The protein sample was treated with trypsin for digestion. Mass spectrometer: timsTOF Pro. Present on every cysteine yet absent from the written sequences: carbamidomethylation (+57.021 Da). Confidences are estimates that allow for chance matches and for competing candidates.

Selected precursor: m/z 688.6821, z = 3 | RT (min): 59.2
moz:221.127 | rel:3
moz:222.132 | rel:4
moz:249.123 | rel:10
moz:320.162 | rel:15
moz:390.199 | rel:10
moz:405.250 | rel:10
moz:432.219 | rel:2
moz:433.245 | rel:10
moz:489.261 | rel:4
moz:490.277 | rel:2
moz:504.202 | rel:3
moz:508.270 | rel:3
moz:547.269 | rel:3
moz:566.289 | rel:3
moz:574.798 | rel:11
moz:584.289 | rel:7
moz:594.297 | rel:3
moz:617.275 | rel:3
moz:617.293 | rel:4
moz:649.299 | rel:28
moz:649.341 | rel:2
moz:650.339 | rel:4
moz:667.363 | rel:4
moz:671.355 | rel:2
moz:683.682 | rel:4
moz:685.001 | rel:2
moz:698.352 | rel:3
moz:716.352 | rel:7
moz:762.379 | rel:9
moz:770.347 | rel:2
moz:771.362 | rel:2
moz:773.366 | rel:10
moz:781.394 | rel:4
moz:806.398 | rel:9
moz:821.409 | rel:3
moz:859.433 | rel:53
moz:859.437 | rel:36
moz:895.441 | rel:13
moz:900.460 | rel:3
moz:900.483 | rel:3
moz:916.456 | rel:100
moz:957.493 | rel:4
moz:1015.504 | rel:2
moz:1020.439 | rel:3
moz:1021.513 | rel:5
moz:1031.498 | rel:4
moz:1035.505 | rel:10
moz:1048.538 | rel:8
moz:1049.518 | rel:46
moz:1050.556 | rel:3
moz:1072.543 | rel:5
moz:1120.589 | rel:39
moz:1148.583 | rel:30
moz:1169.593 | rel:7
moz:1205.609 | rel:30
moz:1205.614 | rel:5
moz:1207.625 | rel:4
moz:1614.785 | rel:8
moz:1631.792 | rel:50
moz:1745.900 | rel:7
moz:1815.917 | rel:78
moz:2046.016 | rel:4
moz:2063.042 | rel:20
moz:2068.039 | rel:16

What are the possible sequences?
TFAIPHGGGGPGVGPICVNEK
Assignment confidence: very strong, 99%

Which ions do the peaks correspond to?
390.199 → y3
489.261 → y4
649.299 → y5
762.379 → y6
859.433 → y7
916.456 → y8
508.270 → y9^2+
1072.543 → y10
1169.593 → y11
1631.792 → y17
1815.917 → y19
249.123 → b2
320.162 → b3
433.245 → b4
667.363 → b6
781.394 → b8
895.441 → b10
1049.518 → b12
1148.583 → b13
574.798 → b13^2+
1205.609 → b14
1614.785 → y17-NH3
649.341 → b6-H2O
1031.498 → b12-H2O
594.297 → b14-H2O^2+
221.127 → a2
405.250 → a4
1120.589 → a13
584.289 → internal PICVN

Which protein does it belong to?
Glycine dehydrogenase (decarboxylating) (gcvP, A5FMT0), residues 701 to 721.

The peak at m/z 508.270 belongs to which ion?
Assignment for m/z 508.270: y9^2+, i.e. the last 9 residues (VGPICVNEK), charge 2+.

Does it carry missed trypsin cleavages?
Zero missed sites.

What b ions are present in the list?
b2, b3, b4, b6, b8, b10, b12, b13 and b14.